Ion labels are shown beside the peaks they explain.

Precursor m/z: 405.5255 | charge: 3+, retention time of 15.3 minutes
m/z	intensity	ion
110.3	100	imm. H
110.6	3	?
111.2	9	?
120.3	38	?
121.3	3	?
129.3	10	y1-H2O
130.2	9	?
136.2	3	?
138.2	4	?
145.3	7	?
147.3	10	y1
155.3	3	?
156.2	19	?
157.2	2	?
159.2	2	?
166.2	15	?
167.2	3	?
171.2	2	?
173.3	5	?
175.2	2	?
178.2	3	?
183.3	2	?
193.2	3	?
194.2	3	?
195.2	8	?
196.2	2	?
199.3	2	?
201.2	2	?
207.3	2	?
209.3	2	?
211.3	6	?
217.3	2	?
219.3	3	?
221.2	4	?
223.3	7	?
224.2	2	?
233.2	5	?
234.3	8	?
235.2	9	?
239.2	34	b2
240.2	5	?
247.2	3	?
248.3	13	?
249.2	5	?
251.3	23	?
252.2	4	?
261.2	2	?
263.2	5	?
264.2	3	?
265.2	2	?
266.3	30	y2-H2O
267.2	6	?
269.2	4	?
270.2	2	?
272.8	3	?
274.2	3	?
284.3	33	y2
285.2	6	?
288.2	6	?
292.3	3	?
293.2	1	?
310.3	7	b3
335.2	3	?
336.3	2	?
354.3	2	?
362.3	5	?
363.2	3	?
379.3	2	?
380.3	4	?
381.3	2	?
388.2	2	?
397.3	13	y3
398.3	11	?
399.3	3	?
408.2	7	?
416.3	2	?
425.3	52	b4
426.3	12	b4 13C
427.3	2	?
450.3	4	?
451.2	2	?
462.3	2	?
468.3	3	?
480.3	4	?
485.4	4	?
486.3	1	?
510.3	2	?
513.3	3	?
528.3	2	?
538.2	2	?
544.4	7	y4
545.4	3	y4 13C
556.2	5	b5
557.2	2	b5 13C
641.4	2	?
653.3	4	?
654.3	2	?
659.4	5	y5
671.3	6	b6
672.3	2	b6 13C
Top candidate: HTADMDFLHK 0.99
Calculated mass: 1213.5550 Da
Backbone bonds with an ion: 8 of 9
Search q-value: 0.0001
Protein: Hexamerin 70c (Hex70c, A0A8U1C2Y4)
Residues whose order the peaks leave open: H1-T2

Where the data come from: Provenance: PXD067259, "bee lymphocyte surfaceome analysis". Biological source: Apis mellifera. Sample conditions: material: hemocytes; extract: cell-surface tryptic shaving peptides. Digest: trypsin. Acquisition: HCD on Orbitrap Exploris 240. Fragments were measured at unit resolution, so match them within 0.5 m/z.